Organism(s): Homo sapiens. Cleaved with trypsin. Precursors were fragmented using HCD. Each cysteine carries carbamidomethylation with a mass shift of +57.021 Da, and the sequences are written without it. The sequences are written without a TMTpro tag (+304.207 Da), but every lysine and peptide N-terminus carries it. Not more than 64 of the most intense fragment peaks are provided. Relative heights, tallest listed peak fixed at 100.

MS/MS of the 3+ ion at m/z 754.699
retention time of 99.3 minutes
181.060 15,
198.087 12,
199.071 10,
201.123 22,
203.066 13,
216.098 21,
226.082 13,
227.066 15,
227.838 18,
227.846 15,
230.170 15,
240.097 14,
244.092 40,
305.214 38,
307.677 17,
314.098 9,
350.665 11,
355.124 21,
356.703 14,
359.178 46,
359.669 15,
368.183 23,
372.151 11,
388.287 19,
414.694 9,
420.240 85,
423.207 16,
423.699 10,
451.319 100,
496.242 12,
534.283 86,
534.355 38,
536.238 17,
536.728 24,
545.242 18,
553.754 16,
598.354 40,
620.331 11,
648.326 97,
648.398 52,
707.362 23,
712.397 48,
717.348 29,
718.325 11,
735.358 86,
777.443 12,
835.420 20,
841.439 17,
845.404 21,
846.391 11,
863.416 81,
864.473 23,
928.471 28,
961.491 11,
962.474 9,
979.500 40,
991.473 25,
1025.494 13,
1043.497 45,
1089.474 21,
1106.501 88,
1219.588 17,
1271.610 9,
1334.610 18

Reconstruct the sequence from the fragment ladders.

The precursor m/z of 754.699 at charge 3+ translates to a neutral mass of 2261.075 Da.

y ions: C-terminus first, starting mass water plus a proton (19.018):
y1 451.319: +432.301 = K(+304.21)
y2 598.354: +147.035 = M(+15.99)
y3 712.397: +114.043 = N
y4 841.439: +129.042 = E
y5 928.471: +87.032 = S
y6 1043.497: +115.026 = D
y8 1271.610: +228.113 = a gap, perhaps D + L/I, or E + V, or M + P
Last y ion to MH+: 990.47 = a gap, left open

For the b series, read from the N-terminus and start from a proton (1.007):
b1 420.240: +419.233 = a mass that would fit D, after taking off the terminal +304.21
b2 534.283: +114.043 = N
b3 648.326: +114.043 = N
b4 735.358: +87.032 = S
b5 863.416: +128.058 = Q
b6 991.473: +128.057 = Q
b7 1106.501: +115.028 = D
b8 1219.588: +113.087 = L/I
b9 1334.610: +115.022 = D

Result: [gap 419.233]NNSQQDLDSENM[+15.9949]K, incomplete where a mass is shown. Leu and Ile weigh the same, so both are written L.

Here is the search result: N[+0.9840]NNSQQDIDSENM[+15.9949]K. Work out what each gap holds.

419.233 = [+304.2071]-N[+0.9840] (calculated 419.234)
The whole peptide comes to 2261.073 Da, against 2261.075 measured.

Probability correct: 90%
Other possibilities: NN[+0.9840]NSQQDIDSENM[+15.9949]K - 5%
Labelled peaks for the first candidate:
451.32 y1
598.35 y2
712.40 y3
356.70 y3²⁺
841.44 y4
928.47 y5
1043.50 y6
1271.61 y8
420.24 b1
534.28 b2
648.33 b3
735.36 b4
863.42 b5
991.47 b6
1106.50 b7
1219.59 b8
1334.61 b9
534.36 y2-CH4SO
648.40 y3-CH4SO
777.44 y4-CH4SO
864.47 y5-CH4SO
979.50 y6-CH4SO
1025.49 y6-H2O
717.35 b4-H2O
718.33 b4-NH3
845.40 b5-H2O
846.39 b5-NH3
1089.47 b7-NH3
620.33 a3
707.36 a4
835.42 a5
198.09 internal-SQ-H2O
203.07 internal-DS
216.10 internal-SQ
244.09 internal-QD
372.15 internal-QQD
305.21 intact tag